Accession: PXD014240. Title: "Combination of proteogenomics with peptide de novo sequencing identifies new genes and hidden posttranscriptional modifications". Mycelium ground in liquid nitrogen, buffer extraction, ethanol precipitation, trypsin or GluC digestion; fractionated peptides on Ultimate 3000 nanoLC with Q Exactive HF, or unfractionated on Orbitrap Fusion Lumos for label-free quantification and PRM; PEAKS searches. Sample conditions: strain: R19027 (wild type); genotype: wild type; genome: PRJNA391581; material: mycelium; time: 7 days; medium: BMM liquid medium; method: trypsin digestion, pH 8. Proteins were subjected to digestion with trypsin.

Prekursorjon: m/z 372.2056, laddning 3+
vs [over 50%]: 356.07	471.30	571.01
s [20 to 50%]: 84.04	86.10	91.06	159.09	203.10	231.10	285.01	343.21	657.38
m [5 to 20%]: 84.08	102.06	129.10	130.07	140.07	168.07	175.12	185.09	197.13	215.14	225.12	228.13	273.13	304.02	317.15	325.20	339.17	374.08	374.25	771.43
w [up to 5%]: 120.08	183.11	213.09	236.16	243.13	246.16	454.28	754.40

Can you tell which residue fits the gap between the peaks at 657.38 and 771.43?
The separation is 114.05, consistent with asparagine (N) at residue mass 114.04.

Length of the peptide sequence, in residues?
It has 9 residues.

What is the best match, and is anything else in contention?
TELNWPARK
Assignment confidence: 99%

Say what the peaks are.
{"374.25": "y3+", "471.30": "y4+", "236.16": "y4++", "657.38": "y5+", "771.43": "y6+", "231.10": "b2+", "129.10": "y1-H2O+", "454.28": "y4-NH3+", "754.40": "y6-NH3+", "213.09": "b2-H2O+", "203.10": "a2+", "215.14": "internal EL-CO", "225.12": "internal EL-H2O", "228.13": "internal LN", "243.13": "internal EL", "325.20": "internal PAR", "84.04": "E-H2O immonium", "84.08": "K-NH3 immonium", "86.10": "L/I immonium", "102.06": "E immonium", "159.09": "W immonium"}

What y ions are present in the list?
y3, y4, y5 and y6.